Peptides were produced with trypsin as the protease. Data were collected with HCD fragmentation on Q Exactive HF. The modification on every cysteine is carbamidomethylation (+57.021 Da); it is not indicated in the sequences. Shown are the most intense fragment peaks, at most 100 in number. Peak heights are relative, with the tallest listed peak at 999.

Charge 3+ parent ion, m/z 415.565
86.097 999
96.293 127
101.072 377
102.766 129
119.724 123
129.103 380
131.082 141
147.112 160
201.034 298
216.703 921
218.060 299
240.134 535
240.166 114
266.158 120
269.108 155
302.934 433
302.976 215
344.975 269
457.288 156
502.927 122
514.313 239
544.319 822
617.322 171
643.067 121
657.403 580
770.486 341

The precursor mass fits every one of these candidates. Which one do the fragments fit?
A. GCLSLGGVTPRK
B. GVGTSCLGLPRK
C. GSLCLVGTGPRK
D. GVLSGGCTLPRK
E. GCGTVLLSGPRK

It is E, GCGTVLLSGPRK. Match counts for b and y ions: 4 for A, 1 for B, 2 for C, 1 for D and 7 for E.

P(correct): 99%
Fragment annotation:
mz,ion
86.097,immonium L/I
129.103,y1-H2O
147.112,y1
218.060,b2
457.288,y4
514.313,y10++
544.319,y5
657.403,y6
770.486,y7